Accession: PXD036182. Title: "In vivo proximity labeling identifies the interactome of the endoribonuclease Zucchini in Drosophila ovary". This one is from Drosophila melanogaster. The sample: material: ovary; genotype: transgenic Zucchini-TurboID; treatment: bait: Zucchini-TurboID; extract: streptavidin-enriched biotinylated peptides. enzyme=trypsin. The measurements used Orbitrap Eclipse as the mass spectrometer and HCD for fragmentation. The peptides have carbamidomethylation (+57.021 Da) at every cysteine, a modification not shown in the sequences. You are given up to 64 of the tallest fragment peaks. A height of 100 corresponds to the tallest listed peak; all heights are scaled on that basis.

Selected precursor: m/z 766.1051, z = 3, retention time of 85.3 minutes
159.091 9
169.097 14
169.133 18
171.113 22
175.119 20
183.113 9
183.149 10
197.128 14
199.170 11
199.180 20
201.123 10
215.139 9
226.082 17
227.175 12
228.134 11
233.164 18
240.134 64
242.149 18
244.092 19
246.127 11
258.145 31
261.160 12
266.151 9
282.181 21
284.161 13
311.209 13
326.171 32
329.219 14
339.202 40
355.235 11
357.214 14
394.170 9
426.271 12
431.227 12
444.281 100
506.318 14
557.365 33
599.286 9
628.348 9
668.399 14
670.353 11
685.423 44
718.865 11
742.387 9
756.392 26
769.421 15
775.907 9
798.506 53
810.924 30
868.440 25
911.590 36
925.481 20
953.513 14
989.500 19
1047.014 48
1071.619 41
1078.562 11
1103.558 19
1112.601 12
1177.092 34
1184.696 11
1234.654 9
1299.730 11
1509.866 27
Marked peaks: y4 (444.281) | y5 (557.365) | y6 (685.423) | y7 (798.506) | y8 (911.590) | y9 (1071.619) | y10 (1184.696) | y11 (1299.730) | y13 (1509.866) | b2 (171.113) | b3 (258.145) | b4 (357.214) | b11 (1112.601) | y3-H2O (329.219) | y4-H2O (426.271) | y6-NH3 (668.399) | b3-H2O (240.134) | b4-H2O (339.202) | b8-H2O (769.421) | int VP-CO (169.133) | int TV-H2O (183.113) | int VP (197.128) | int IL-CO (199.180) | int TV (201.123) | int IL (227.175) | int LQ (242.149) | int SVP-H2O (266.151) | int SVP (284.161) | int PLD (326.171) | int ILQ (355.235) | int PVSF (431.227) | int PLDIC (599.286)
Best match: VASVPVSFPLDICILQLPTVK (prob. 99%)
Mass error: +1.0 ppm | Bonds covered: 12 of 20 | Organism: Drosophila melanogaster | Observed mass: 2295.293 Da | Stretches of unproven order: V1-A2, P5-F8, P9-L10, P18-K21